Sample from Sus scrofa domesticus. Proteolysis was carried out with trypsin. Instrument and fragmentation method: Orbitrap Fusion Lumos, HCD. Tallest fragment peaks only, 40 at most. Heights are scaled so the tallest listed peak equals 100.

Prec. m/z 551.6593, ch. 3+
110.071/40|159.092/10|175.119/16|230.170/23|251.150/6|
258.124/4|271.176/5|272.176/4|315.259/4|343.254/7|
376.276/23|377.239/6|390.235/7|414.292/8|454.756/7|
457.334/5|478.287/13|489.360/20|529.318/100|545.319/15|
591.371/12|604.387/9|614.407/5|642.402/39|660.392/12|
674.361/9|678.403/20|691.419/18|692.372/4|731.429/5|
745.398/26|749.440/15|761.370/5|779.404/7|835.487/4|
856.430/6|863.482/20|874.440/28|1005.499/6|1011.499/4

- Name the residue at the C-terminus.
  Lysine (K).

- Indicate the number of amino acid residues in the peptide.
  A total of 11 residues.

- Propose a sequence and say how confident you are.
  {"[TMT6plex]-FTLSANVSDLK[TMT6plex]": 0.99}

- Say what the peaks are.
  m/z 230.170: tag ion
m/z 376.276: y1+
m/z 377.239: b1+
m/z 478.287: b2+
m/z 489.360: y2+
m/z 591.371: b3+
m/z 604.387: y3+
m/z 660.392: b4-H2O+
m/z 678.403: b4+
m/z 691.419: y4+
m/z 731.429: b5-H2O+
m/z 749.440: b5+
m/z 835.487: a6+
m/z 863.482: b6+

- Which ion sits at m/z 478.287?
  The peak at m/z 478.287 belongs to b2+, i.e. the first 2 residues (FT), charge 1+.